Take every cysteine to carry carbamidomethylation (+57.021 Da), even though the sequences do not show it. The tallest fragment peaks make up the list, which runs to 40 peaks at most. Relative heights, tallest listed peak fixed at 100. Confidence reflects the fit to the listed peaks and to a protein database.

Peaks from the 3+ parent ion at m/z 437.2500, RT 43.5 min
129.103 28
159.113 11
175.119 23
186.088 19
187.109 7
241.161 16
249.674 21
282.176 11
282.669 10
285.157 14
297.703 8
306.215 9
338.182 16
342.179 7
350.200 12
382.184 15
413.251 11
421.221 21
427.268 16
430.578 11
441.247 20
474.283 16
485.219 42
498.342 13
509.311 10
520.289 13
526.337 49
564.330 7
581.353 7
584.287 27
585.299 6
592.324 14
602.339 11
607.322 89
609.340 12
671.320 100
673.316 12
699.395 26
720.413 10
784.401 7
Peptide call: LKGQVLSVM[+15.9949]YR, firm, 99%
Modifications: oxidation on M9
Calculated mass: 1308.7224 Da
Precursor mass error: +4.4 ppm
Share of listed intensity explained: 58%
Bond coverage: 7 of 10
Source protein: Aryl hydrocarbon receptor nuclear translocator 2 (ARNT2, Q9HBZ2)
Labelled peaks:
129.103 28 n/a
159.113 11 n/a
175.119 23 y1
186.088 19 n/a
187.109 7 n/a
241.161 16 n/a
249.674 21 n/a
282.176 11 n/a
282.669 10 n/a
285.157 14 int(GQV)
297.703 8 n/a
306.215 9 n/a
338.182 16 y2
342.179 7 n/a
350.200 12 n/a
382.184 15 n/a
413.251 11 int(KGQV)
421.221 21 y3-CH4SO
427.268 16 b4
430.578 11 n/a
441.247 20 n/a
474.283 16 n/a
485.219 42 y3
498.342 13 a5
509.311 10 b5-NH3
520.289 13 y4-CH4SO
526.337 49 b5
564.330 7 n/a
581.353 7 n/a
584.287 27 y4
585.299 6 n/a
592.324 14 n/a
602.339 11 n/a
607.322 89 y5-CH4SO
609.340 12 n/a
671.320 100 y5
673.316 12 n/a
699.395 26 n/a
720.413 10 n/a
784.401 7 y6

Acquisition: Organism: Homo sapiens. The digest was prepared with trypsin. These are HCD spectra.